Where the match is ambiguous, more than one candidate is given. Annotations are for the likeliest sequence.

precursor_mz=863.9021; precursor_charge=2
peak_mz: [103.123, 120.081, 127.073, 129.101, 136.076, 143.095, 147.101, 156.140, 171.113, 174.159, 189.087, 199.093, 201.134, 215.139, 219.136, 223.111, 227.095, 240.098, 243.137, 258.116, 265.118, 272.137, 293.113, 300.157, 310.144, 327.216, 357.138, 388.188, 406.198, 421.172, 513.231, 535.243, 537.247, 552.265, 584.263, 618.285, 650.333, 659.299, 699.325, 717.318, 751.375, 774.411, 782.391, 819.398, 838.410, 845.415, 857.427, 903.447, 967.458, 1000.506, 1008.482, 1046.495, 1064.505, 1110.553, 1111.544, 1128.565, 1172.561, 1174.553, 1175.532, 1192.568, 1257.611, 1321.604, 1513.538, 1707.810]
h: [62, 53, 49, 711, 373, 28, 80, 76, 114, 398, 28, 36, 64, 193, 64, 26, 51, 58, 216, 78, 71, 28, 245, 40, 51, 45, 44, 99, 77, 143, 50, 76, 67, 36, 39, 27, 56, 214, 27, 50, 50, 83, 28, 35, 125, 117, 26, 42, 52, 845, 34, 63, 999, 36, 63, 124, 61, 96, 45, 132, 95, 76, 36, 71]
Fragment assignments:
537.25,y4
650.33,y5
751.38,y6
838.41,y7
967.46,y8
1064.51,y9
1192.57,y10
1321.60,y11
243.14,b2
406.20,b3
535.24,b4
774.41,y7-CH4SO
1000.51,y9-CH4SO
1046.50,y9-H2O
1128.57,y10-CH4SO
1174.55,y10-H2O
1175.53,y10-NH3
1257.61,y11-CH4SO
388.19,b3-H2O
1172.56,b10-H2O
215.14,a2
421.17,YEQ internal
136.08,immonium Y
Possible identities:
* EIYEQPESTLNTM[+15.9949]R [99%]
Modified residues: oxidation on M13
Elemental formula: C72H115N19O28S
Explained intensity: 55%
Stretches of unproven order: E1-I2, N11-R14

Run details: The proteins were cleaved with trypsin.